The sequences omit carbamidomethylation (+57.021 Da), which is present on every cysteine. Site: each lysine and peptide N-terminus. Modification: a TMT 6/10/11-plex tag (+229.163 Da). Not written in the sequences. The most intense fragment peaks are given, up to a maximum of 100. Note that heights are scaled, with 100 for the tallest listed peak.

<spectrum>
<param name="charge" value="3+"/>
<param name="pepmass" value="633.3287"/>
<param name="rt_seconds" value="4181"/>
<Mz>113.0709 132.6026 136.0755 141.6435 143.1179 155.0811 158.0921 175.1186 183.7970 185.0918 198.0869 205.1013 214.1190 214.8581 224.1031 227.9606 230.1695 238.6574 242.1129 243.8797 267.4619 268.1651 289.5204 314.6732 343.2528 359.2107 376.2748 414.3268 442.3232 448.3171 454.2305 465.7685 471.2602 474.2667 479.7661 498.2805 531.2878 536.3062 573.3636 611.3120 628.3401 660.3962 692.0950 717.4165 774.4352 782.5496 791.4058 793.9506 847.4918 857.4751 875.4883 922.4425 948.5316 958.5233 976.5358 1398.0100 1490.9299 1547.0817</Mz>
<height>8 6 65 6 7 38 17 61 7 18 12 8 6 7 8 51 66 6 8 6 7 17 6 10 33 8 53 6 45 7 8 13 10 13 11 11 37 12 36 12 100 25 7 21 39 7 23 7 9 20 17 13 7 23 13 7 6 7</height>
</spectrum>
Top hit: IVMSGGTTMYPGIADR
Match confidence: very strong, 99%
Formula: C79[13C]4H137N20[15N]O25S2; Calculated mass: 1896.9640 Da; Matched intensity: 69%; Observed mass: 1896.964 Da; Cleavage: one end was not made by the enzyme; Residues whose order the peaks leave open: I13-D15
Fragment ions: 628.3401 is y6; 230.1695 is cleaved tag; 136.0755 is imm Y; 175.1186 is y1; 442.3232 is b2; 774.4352 is b6; 155.0811 is int(PG); 531.2878 is y5; 573.3636 is b3; 343.2528 is b1; 660.3962 is b4; 791.4058 is y7; 958.5233 is b8-H2O; 717.4165 is b5; 857.4751 is b7-H2O; 268.1651 is int(PGI); 158.0921 is y1-NH3; 875.4883 is b7; 922.4425 is y8; 976.5358 is b8; 474.2667 is y4; 611.3120 is y6-NH3; 314.6732 is y6^2+; 847.4918 is a7; 454.2305 is int(PGIAD); 948.5316 is a8; 414.3268 is a2

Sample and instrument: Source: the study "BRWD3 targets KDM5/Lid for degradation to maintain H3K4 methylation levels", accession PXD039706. Source organism: Drosophila melanogaster. Conditions of this sample: material: embryos; time: 18-24 h after egg laying; extract: anti-HA immunoprecipitation; mixed conditions: BRWD3-HA IP and Oregon-R control IP, 3 replicates each. Proteins were digested with trypsin. How were the spectra acquired? On Orbitrap Fusion, using HCD.